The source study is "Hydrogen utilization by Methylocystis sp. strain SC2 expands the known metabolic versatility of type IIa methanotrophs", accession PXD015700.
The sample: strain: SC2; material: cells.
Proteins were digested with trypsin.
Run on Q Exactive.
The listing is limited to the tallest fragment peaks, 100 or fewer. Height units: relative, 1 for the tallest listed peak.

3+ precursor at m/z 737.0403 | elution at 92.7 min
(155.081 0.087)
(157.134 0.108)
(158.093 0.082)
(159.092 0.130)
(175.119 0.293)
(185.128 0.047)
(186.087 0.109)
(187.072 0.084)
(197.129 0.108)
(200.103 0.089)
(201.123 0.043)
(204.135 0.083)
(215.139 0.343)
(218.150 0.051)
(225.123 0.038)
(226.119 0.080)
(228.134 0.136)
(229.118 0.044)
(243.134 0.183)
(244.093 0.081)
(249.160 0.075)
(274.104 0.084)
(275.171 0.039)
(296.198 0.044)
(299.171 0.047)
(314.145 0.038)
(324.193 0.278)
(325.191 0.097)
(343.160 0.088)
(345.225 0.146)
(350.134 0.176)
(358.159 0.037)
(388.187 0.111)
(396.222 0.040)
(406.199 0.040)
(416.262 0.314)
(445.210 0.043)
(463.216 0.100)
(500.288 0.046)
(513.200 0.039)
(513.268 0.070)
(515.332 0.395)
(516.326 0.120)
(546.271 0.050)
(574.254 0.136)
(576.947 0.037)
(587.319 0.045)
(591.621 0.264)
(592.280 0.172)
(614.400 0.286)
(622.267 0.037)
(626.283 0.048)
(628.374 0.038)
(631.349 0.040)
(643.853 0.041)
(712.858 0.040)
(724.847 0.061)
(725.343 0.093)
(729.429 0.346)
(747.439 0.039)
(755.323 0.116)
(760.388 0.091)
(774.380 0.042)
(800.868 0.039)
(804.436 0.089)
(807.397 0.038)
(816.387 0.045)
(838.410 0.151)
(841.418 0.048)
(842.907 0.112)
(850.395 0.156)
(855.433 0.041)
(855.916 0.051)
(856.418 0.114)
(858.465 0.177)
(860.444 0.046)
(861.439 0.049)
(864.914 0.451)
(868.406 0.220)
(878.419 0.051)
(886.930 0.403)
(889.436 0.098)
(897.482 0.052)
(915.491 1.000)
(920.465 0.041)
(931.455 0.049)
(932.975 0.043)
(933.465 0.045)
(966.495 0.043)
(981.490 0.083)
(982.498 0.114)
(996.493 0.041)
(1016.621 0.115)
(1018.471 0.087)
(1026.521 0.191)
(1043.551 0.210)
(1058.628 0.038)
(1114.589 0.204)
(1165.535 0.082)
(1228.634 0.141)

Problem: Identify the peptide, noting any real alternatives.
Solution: ELYGEYLINAQGEDVVAGIR
Confidence: high, 99%

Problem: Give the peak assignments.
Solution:
915.491 y9+
515.332 y5+
729.429 y7+
215.139 a2+
416.262 y4+
175.119 y1+
614.400 y6+
868.406 b7+
1043.551 y10+
1114.589 y11+
1026.521 y10-NH3+
243.134 b2+
858.465 y8+
350.134 YGE internal
850.395 b7-H2O+
345.225 y3+
1228.634 y12+
228.134 IN internal
574.254 b5-H2O+
755.323 b6+
388.187 b3-H2O+
186.087 NA internal
463.216 b4+
200.103 AQ internal
187.072 GE internal
981.490 b8+
158.093 y1-NH3+
513.268 y10-H2O++
897.482 y9-H2O+
299.171 INA internal
445.210 b4-H2O+
406.199 b3+
513.200 YGEY internal
225.123 b2-H2O+
314.145 NAQ internal

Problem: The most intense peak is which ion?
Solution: The peak at m/z 915.491 belongs to y9+, i.e. the last 9 residues (GEDVVAGIR), charge 1+.